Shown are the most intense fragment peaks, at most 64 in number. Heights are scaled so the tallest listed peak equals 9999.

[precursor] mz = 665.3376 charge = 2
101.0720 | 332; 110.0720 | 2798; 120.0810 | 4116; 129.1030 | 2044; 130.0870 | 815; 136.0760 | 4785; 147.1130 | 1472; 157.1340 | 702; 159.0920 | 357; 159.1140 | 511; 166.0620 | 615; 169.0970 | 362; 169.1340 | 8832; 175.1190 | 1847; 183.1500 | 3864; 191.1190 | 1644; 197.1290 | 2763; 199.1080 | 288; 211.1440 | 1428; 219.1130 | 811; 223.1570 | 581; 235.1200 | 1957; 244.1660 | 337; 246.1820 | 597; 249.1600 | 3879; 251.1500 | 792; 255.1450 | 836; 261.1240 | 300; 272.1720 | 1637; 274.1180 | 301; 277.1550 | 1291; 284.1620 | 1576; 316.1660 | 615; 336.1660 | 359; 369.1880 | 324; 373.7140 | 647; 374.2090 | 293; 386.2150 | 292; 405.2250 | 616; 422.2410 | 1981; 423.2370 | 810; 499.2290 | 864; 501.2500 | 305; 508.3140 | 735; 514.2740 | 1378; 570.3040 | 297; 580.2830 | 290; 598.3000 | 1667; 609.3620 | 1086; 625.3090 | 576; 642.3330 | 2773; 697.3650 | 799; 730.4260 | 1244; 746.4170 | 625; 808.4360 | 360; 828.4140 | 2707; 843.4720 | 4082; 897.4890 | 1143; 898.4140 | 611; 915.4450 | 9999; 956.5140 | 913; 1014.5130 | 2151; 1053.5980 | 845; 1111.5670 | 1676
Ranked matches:
#1 FAPVSWQQNPR (confidence 99%)
Elemental formula: C61H88N18O16
Calculated monoisotopic mass: 1328.6626 Da
Precursor error: -1.4 ppm
Bond coverage: 9 of 10
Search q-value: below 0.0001
Organism: Neurospora crassa
Measured neutral mass: 1328.661 Da
Annotation: 101.0720 -> Q immonium, 120.0810 -> F immonium, 159.0920 -> W immonium, 175.1190 -> y1, 191.1190 -> a2, 219.1130 -> b2, 255.1450 -> y2-NH3, 272.1720 -> y2, 284.1620 -> PVS internal, 316.1660 -> b3, 369.1880 -> y3-NH3, 386.2150 -> y3, 501.2500 -> VSWQ internal, 514.2740 -> y4, 598.3000 -> PVSWQ internal, 625.3090 -> y5-NH3, 642.3330 -> y5, 828.4140 -> y6, 898.4140 -> y7-NH3, 915.4450 -> y7, 1014.5130 -> y8, 1111.5670 -> y9

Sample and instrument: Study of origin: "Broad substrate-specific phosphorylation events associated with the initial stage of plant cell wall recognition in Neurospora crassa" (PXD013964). Sampled organism(s): Neurospora crassa. Protease for the digest: trypsin. Instrument used: Q Exactive.